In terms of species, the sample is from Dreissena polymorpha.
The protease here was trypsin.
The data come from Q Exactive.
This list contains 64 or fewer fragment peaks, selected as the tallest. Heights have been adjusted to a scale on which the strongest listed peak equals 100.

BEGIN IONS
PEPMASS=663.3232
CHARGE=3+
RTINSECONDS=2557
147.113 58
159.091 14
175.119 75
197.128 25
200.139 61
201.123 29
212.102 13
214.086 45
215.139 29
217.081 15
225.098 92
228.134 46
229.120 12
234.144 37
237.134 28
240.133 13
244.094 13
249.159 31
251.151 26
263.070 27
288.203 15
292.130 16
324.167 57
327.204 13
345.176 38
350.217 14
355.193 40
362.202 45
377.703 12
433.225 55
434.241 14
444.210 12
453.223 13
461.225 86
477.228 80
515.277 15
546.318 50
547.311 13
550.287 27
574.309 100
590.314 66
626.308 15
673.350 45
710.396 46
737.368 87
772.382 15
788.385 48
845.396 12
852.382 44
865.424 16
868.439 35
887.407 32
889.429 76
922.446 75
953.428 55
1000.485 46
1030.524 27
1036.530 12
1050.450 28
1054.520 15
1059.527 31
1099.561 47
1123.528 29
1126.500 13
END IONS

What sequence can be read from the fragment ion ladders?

The uncharged mass of the precursor at m/z 663.3232 (3+) is 1986.948 Da.

Reading from the C-terminal end, the y series starts at water plus a proton (19.018):
y1 147.113: +128.095 = K
y2 234.144: +87.031 = S
y3 362.202: +128.058 = Q
y4 477.228: +115.026 = D
y5 590.314: +113.086 = L/I
y7 852.382: +262.068 = maybe D + M(+15.99), or M + M; order not shown
y8 953.428: +101.046 = T
y10 1123.528: +170.100 = maybe A + V, or G + L/I; order not shown
The gap from the last y ion to the whole peptide (MH+) is 864.43, which corresponds to a gap that this step does not resolve

Here is the b series, read from the N-terminus and starting from a proton (1.007):
b2 225.098: +224.091 = maybe H + S; order not shown
b3 324.167: +99.069 = V
b4 461.225: +137.058 = H
b5 574.309: +113.084 = L/I
b6 737.368: +163.059 = Y
b7 865.424: +128.056 = Q
b8 922.446: +57.022 = G

b 922.446 plus y 953.428 differs from the neutral mass plus two protons by 113.09 = L/I

Result: [224.091 Da]VHLYQGLT[262.068 Da]LDQSK, incomplete where a mass is shown. Any L could be I.

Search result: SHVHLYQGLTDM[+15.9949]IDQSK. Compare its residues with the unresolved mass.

224.091: SH, 224.091 by calculation
262.068: DM[+15.9949], 262.062 by calculation
Whole peptide: calculated 1986.947 Da, measured 1986.948.

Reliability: high
Labelled peaks: y1 (147.113); LT-H2O internal (197.128); ID-CO internal (201.123); LT internal (215.139); TD internal (217.081); b2 (225.098); ID internal (229.120); y2 (234.144); HV internal (237.134); DQ internal (244.094); HL internal (251.151); DM[+15.9949] internal (263.070); YQ internal (292.130); b3 (324.167); y3-NH3 (345.176); VHL internal (350.217); y3 (362.202); IDQS internal (444.210); b4 (461.225); y4 (477.228); a5 (546.318); b5 (574.309); y5 (590.314); b11++ (626.308); y6-CH4SO (673.350); b6 (737.368); y7 (852.382); b7 (865.424); y8-CH4SO (889.429); b8 (922.446); y8 (953.428); y10-CH4SO (1059.527); y10 (1123.528)